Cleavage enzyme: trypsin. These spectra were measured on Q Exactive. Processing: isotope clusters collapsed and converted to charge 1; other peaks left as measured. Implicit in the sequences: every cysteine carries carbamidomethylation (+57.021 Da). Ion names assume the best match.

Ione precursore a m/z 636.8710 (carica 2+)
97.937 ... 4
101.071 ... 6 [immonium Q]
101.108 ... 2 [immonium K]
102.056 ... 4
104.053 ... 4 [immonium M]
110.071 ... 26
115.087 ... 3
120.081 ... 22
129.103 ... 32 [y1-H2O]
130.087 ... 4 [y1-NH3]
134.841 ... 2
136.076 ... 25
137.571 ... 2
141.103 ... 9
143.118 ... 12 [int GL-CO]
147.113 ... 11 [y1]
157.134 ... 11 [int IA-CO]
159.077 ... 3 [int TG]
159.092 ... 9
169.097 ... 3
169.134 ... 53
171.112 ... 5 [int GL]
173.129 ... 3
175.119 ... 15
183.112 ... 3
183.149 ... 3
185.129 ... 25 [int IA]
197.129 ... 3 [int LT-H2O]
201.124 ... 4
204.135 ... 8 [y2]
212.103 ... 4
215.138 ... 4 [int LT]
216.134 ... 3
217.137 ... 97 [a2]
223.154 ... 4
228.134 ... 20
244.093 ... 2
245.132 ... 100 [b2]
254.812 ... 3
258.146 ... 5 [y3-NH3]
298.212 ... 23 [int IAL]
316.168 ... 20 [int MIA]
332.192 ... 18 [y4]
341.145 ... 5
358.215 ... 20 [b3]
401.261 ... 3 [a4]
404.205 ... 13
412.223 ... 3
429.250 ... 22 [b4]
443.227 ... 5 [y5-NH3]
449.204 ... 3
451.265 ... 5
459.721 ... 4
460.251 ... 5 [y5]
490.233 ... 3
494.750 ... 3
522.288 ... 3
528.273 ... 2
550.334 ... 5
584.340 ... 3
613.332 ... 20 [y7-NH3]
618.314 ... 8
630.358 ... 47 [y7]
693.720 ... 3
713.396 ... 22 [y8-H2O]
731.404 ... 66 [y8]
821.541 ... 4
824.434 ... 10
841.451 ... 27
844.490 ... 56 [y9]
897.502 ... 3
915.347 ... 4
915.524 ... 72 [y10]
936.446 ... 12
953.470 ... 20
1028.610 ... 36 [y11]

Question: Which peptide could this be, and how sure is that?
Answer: LMIALTGLQGAGK - 0.99